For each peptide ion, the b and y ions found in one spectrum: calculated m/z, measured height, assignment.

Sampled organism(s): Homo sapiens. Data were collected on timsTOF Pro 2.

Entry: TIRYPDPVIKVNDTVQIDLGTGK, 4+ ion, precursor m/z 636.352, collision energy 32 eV
362.20 44 y4
475.29 54 y5
590.31 65 y6
703.40 47 y7
746.38 41 b6
756.41 100 b13²⁺
831.46 60 y8
942.50 74 b8
1055.59 27 b9
1260.64 56 y12

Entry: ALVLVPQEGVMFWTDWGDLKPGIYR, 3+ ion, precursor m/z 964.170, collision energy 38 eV
284.20 48 b3
338.18 48 y2
397.28 100 b4
496.35 81 b5
593.40 32 b6
605.34 25 y5
733.44 18 y6
846.52 48 y7
850.50 21 b8
877.44 45 y14²⁺
942.96 32 y15²⁺
1018.57 6 y9
1149.55 24 y19²⁺
1198.08 31 y20²⁺
1204.65 21 y10
1247.61 25 y21²⁺
1304.16 34 y22²⁺

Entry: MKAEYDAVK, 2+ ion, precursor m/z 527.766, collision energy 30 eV
246.18 28 y2
260.14 34 b2
317.22 10 y3
331.18 36 b3
432.25 13 y4
460.22 7 b4
595.31 13 y5
623.29 20 b5
724.35 21 y6
738.31 13 b6
795.39 100 y7
809.35 10 b7
908.42 8 b8
923.48 24 y8

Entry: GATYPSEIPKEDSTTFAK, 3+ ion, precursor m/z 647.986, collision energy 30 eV
230.11 35 b3
393.18 3 b4
466.27 28 y4
562.29 35 y10²⁺
567.31 22 y5
618.83 46 y11²⁺
654.35 35 y6
683.35 18 y12²⁺
726.86 30 y13²⁺
769.37 18 y7
775.39 100 y14²⁺
856.92 35 y15²⁺
898.42 28 y8
898.42 3 b17²⁺
907.45 28 y16²⁺
1026.51 24 y9
1123.56 16 y10
1236.65 11 y11

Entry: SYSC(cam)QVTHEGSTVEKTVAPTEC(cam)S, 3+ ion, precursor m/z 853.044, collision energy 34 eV
266.08 63 y2
395.12 24 y3
496.17 5 y4
575.24 52 b10²⁺
593.22 100 y5
618.75 36 b11²⁺
626.22 6 b5
664.26 37 y6
763.33 36 y7
783.33 35 b14²⁺
847.38 58 b15²⁺
864.38 36 y8
866.40 44 y16²⁺
897.90 26 b16²⁺
947.44 36 b17²⁺
982.95 66 b18²⁺
992.47 24 y9
1030.48 39 y19²⁺
1082.00 30 b20²⁺
1092.44 5 b9
1121.51 12 y10
1146.53 76 b21²⁺
1149.46 31 b10
1154.02 25 y21²⁺
1226.54 38 b22²⁺
1337.54 19 b12
1436.61 5 b13

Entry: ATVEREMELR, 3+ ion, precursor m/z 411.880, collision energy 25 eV
288.20 27 y2
417.22 62 y6²⁺
417.25 30 y3
473.72 39 b8²⁺
481.74 71 y7²⁺
531.27 100 y8²⁺
548.29 43 y4
581.80 33 y9²⁺
677.33 33 y5
686.35 37 b6
946.43 9 b8
962.47 23 y7

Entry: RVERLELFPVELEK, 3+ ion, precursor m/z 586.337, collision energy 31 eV
271.16 57 b4²⁺
276.16 25 y2
385.22 46 b3
389.24 43 y3
392.23 39 b6²⁺
448.77 30 b7²⁺
518.28 23 y4
522.30 43 b8²⁺
570.83 29 b9²⁺
620.36 98 b10²⁺
684.89 100 b11²⁺
714.40 25 y6
741.43 42 b12²⁺
783.45 28 b6
805.95 32 b13²⁺
861.47 21 y7
1043.60 39 b8
1103.60 29 y9

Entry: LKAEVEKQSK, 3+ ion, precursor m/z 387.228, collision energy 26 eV
234.14 20 y2
245.65 100 y4²⁺
362.20 23 y3
424.23 42 y7²⁺
442.27 39 b4
490.30 34 y4
523.80 20 y9²⁺
541.33 51 b5
619.34 42 y5
670.38 27 b6
718.41 39 y6
847.45 33 y7
918.49 27 y8

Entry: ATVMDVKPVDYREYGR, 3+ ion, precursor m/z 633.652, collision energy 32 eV
395.20 39 y3
422.21 100 y6²⁺
518.23 15 b5
524.25 9 y4
577.78 96 y9²⁺
610.30 20 b11²⁺
617.30 14 b6
641.83 65 y10²⁺
688.36 8 b12²⁺
691.36 46 y11²⁺
745.39 9 b7
748.88 44 y12²⁺
814.40 63 y13²⁺
842.44 4 b8
843.41 22 y6
863.93 22 y14²⁺
914.46 11 y15²⁺
1056.54 14 b10
1057.51 20 y8
1154.56 2 y9

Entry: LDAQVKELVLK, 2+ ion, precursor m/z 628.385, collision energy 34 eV
260.20 87 y2
300.16 88 b3
359.27 24 y3
428.21 22 b4
472.35 39 y4
527.28 9 b5
601.39 34 y5
655.38 38 b6
729.49 84 y6
784.42 64 b7
828.56 100 y7
897.50 81 b8
956.61 57 y8
996.57 50 b9
1027.65 60 y9
1109.66 31 b10
1142.68 43 y10

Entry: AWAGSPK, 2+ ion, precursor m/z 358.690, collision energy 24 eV
244.17 79 y2
258.12 100 b2
331.20 34 y3
388.22 41 y4
459.26 98 y5
645.34 65 y6

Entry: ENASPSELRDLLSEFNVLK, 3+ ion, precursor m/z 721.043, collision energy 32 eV
244.09 18 b2
260.20 13 y2
315.13 24 b3
359.27 13 y3
402.16 25 b4
418.73 15 y7²⁺
499.21 9 b5
550.25 15 b10²⁺
586.25 12 b6
589.33 11 y10²⁺
620.38 24 y5
663.34 19 b12²⁺
667.38 15 y11²⁺
723.92 19 y12²⁺
749.42 19 y6
788.44 28 y13²⁺
831.96 28 y14²⁺
836.45 20 y7
844.91 10 b15²⁺
880.48 100 y15²⁺
901.93 11 b16²⁺
924.00 50 y16²⁺
949.54 10 y8
959.52 37 y17²⁺
1016.54 18 y18²⁺
1177.65 7 y10

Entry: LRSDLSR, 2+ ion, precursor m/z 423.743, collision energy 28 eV
262.15 20 y2
270.19 20 b2
357.22 57 b3
375.24 51 y3
472.25 74 b4
490.26 22 y4
577.29 100 y5
585.34 27 b5
672.37 44 b6